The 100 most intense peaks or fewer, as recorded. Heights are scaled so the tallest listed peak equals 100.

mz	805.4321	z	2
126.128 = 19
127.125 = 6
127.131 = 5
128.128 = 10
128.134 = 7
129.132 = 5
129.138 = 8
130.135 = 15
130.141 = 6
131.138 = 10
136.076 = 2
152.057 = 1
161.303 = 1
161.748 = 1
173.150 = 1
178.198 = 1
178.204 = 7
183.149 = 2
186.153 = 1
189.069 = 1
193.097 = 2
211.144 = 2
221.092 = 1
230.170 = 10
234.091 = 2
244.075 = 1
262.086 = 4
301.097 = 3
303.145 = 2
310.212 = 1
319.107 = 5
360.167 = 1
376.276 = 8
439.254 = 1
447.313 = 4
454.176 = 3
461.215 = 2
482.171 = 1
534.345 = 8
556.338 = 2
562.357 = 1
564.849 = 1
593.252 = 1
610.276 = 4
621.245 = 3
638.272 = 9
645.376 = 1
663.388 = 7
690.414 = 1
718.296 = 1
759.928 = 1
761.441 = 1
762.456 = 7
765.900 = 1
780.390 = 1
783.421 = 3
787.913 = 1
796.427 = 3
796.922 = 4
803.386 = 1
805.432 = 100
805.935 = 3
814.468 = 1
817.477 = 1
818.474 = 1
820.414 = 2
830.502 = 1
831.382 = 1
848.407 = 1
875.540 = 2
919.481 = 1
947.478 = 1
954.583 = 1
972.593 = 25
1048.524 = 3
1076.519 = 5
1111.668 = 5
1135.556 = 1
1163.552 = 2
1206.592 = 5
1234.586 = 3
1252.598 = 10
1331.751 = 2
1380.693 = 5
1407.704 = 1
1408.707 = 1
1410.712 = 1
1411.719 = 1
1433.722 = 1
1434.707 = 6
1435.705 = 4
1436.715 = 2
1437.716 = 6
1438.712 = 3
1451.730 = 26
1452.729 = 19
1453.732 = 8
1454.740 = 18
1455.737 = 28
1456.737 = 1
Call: C[+57.0215]TGYRPIVESAK[+229.1629]
Est. probability: 99%
Runners-up: none
Chemical formula: C67[13C]4H117N18[15N]O21S
Monoisotopic mass: 1608.8497 Da
Matched intensity: 67%
Backbone bonds with an ion: 10 of 11
Protein: Aldehyde oxidase 3 (Aox3, G3X982)
Organism: Mus musculus
Measured neutral mass: 1608.850 Da
Order not fixed by the main ion series: C1-T2
Peak annotations: 805.432 = precursor++, 972.593 = y7, 126.128 = reporter ion, 130.135 = reporter ion, 230.170 = tag ion, 128.128 = reporter ion, 131.138 = reporter ion, 638.272 = b5, 534.345 = y3, 129.138 = reporter ion, 376.276 = y1, 663.388 = y4, 762.456 = y5, 128.134 = reporter ion, 127.125 = reporter ion, 130.141 = reporter ion, 1206.592 = a11, 127.131 = reporter ion, 129.132 = reporter ion, 319.107 = b3, 1111.668 = y8-NH3, 1076.519 = b9, 796.922 = precursor-NH3++, 262.086 = b2, 610.276 = a5, 447.313 = y2, 796.427 = precursor-H2O++, 301.097 = b3-H2O, 1048.524 = a9, 805.935 = precursor++ M+1, 454.176 = a4, 621.245 = b5-NH3, 1234.586 = b11, 875.540 = y6, 211.144 = PI internal, 234.091 = a2, 183.149 = PI-CO internal, 1163.552 = b10, 556.338 = y8-NH3++, 136.076 = imm(Y), 820.414 = a7, 1331.751 = y10-NH3, 193.097 = GY-CO internal, 645.376 = y4-H2O, 1135.556 = a10, 482.171 = b4, 564.849 = y8++, 919.481 = a8, 244.075 = b2-H2O, 439.254 = PIVE internal, 831.382 = b7-NH3, 954.583 = y7-H2O, 221.092 = GY internal, 848.407 = b7, 947.478 = b8, 718.296 = b6-NH3, 310.212 = PIV internal

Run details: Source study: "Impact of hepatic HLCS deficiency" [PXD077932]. The sample is from Mus musculus. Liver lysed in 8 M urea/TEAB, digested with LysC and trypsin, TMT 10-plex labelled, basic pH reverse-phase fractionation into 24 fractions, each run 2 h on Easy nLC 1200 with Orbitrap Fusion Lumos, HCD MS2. Digested with trypsin. Recorded with HCD fragmentation (instrument: Orbitrap Fusion Lumos).